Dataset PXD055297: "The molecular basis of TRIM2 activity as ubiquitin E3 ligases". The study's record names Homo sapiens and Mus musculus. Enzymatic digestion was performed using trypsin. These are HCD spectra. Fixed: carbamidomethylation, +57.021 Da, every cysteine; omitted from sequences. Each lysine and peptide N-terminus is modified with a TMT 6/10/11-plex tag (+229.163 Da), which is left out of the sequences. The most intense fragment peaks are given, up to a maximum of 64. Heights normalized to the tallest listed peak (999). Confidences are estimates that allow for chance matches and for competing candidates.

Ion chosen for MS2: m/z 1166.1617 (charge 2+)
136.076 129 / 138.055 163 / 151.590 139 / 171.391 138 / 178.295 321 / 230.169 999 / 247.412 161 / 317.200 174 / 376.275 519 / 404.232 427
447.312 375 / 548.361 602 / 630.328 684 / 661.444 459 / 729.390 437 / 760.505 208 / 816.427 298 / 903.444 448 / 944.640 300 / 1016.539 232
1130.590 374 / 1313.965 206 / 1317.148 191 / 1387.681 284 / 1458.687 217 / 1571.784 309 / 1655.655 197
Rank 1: SSPEVSSINQEALVLTAK
Match confidence: high
Modifications: only the fixed ones | Molecular formula: C96[13C]8H177N23[15N]2O34 | Calculated mass: 2330.3099 Da | Bonds covered: 14 of 17 | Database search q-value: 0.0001 | Observed mass: 2330.309 Da | Residues whose order the peaks leave open: P3-E4, Q10-E11, A12-L13
Labelled peaks:
136.076 129 (?) / 138.055 163 (?) / 151.590 139 (?) / 171.391 138 (?) / 178.295 321 (?) / 230.169 999 (whole tag) / 247.412 161 (?) / 317.200 174 (b1) / 376.275 519 (y1) / 404.232 427 (b2)
447.312 375 (y2) / 548.361 602 (y3) / 630.328 684 (b4) / 661.444 459 (y4) / 729.390 437 (b5) / 760.505 208 (y5) / 816.427 298 (b6) / 903.444 448 (b7) / 944.640 300 (y7) / 1016.539 232 (b8)
1130.590 374 (b9) / 1313.965 206 (?) / 1317.148 191 (?) / 1387.681 284 (b11) / 1458.687 217 (?) / 1571.784 309 (b13) / 1655.655 197 (?)